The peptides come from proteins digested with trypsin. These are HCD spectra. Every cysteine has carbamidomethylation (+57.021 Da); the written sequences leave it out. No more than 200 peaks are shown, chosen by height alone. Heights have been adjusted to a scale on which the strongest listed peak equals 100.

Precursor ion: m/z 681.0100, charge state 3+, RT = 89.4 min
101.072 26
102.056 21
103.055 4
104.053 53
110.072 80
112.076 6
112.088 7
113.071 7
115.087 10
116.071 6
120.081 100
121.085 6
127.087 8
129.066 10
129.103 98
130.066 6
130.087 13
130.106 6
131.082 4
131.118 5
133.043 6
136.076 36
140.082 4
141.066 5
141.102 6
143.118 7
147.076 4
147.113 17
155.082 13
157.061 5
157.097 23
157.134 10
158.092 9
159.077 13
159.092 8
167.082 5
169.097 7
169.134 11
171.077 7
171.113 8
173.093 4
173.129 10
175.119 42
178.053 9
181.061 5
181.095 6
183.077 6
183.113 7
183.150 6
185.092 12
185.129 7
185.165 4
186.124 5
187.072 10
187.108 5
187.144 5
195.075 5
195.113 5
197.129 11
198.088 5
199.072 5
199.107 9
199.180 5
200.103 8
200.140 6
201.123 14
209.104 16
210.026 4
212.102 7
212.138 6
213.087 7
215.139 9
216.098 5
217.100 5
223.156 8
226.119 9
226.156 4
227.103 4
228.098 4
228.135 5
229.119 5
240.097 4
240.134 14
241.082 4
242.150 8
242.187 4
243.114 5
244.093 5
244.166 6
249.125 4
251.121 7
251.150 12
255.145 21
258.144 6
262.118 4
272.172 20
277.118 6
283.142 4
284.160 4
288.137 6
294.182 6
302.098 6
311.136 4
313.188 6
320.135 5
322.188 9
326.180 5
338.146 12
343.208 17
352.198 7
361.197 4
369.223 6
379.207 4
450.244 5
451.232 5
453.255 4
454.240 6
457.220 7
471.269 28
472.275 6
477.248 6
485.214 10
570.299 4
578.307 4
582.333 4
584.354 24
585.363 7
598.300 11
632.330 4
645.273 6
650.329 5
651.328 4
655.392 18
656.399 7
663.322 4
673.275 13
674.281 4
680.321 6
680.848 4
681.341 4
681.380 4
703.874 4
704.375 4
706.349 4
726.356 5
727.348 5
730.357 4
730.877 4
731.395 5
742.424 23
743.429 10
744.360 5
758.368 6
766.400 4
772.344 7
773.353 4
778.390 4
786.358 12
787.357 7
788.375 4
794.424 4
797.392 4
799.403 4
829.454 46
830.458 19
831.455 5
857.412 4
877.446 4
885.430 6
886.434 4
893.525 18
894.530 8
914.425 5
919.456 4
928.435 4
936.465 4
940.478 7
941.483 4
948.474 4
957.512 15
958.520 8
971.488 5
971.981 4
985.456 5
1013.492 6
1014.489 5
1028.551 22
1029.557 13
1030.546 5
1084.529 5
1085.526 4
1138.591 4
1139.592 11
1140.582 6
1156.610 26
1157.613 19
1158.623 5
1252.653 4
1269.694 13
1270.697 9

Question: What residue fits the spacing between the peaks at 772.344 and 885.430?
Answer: The peaks are 113.086 apart, matching leucine or isoleucine (L/I) with residue mass 113.084.

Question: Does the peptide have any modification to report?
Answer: No, nothing to report.

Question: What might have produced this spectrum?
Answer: VGMFEAHIQAQSSAIQAPR [probable, 90%]

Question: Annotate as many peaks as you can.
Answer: imm(F) 120.08 | a2 129.10 | imm(H) 110.07 | imm(M) 104.05 | y8 829.45 | y1 175.12 | y4 471.27 | imm(Q) 101.07 | y11 1156.61 | y5 584.35 | y7 742.42 | b2 157.10 | y10 1028.55 | y2-NH3 255.15 | imm(E) 102.06 | y2 272.17 | y8 13C 830.46 | y11 13C 1157.61 | y6 655.39 | y3 343.21 | int(AH) 209.10 | y9 957.51 | int(SA) 159.08 | y12 1269.69 | y10 13C 1029.56 | int(HI) 251.15 | int(EAH) 338.15 | y11-NH3 1139.59 | int(FEAH) 485.21 | y7 13C 743.43 | int(AI-CO) 157.13 | y1-NH3 158.09 | y12 13C 1270.70 | int(AHI) 322.19 | int(HI-CO) 223.16 | int(QA) 200.10 | int(IQ) 242.15 | y9 13C 958.52 | y9-NH3 940.48 | int(AP) 169.10 | imm(R-NH3) 112.09 | int(AI) 185.13 | b7 772.34 | y6 13C 656.40 | int(AP-CO) 141.10 | int(FE) 277.12 | int(IQA) 313.19 | imm(F) 13C 121.09 | b8 885.43 | y4-NH3 454.24 | y4 13C 472.28 | a2 13C 130.11 | b3 288.14 | b9 1013.49 | y3-NH3 326.18 | int(QS) 216.10 | b10 1084.53 | y18²⁺ 971.49 | y11 13C2 1158.62 | int(QS-H2O) 198.09 | int(EAH-H2O) 320.14 | int(SA-H2O) 141.07 | y8 13C2 831.46 | b9 13C 1014.49 | int(AHIQ) 450.24 | int(EAHI) 451.23 | y4-H2O 453.26 | b7 13C 773.35 | y11-H2O 1138.59 | b8 13C 886.43 | y9-NH3 13C 941.48 | b10 13C 1085.53 | int(FE-CO) 249.13 | y16²⁺ 877.45 | y13²⁺ 13C 704.38 | y11-NH3²⁺ 570.30 | int(HIQ) 379.21 | y13²⁺ 703.87 | int(SA-CO) 131.08